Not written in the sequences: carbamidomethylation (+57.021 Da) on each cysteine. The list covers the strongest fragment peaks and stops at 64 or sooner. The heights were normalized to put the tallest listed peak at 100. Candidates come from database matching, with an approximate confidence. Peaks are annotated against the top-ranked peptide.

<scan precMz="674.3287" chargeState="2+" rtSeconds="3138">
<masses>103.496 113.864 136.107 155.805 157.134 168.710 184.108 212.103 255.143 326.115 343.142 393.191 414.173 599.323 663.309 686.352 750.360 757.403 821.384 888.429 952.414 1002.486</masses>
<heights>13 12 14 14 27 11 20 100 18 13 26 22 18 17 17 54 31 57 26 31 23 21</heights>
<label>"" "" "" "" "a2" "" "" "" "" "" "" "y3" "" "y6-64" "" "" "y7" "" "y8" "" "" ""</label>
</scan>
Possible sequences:
- ALPNMASGNVAM(ox)R (prob. 90%)
PTMs: oxidation on M12
Chemical formula: C54H94N18O18S2
Mass error: -0.5 ppm
Measured neutral mass: 1346.643 Da

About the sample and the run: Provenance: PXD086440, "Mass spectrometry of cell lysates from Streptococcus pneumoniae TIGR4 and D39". Species listed for the study: Streptococcus pneumoniae TIGR4 and Streptococcus pneumoniae D39. The sample: strain: TIGR4; genotype: wild type; material: cell lysate; extract: size-exclusion fractions 4-5, >10 kDa, SDS-PAGE band. Proteins were cut into peptides with trypsin. Mass spectrometer: Q Exactive HF.